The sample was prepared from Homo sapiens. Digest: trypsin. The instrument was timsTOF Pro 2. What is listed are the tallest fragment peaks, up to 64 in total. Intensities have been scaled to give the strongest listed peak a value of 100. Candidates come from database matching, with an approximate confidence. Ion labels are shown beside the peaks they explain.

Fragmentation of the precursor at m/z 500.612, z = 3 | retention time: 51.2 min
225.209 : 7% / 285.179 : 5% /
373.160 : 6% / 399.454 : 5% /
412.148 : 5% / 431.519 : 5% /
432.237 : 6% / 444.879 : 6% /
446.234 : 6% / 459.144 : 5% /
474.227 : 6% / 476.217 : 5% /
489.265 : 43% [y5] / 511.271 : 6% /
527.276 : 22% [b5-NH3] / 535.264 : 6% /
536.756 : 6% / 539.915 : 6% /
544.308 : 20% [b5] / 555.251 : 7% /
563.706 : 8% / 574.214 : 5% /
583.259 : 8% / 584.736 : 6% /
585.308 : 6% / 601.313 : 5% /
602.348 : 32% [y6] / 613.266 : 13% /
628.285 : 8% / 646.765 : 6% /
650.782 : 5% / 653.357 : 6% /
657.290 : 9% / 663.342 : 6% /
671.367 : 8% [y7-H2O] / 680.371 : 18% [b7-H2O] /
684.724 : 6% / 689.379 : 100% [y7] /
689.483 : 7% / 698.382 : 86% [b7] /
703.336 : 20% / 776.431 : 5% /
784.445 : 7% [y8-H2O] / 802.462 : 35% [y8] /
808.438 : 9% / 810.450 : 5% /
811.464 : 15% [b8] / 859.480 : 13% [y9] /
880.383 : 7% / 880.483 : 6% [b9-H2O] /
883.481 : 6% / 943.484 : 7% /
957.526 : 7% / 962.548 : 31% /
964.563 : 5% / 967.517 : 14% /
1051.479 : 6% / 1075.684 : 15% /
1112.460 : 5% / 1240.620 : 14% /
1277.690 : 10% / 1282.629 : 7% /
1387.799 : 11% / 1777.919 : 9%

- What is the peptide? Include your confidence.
  IKSTNPGISIGDVAK
How sure: 0.90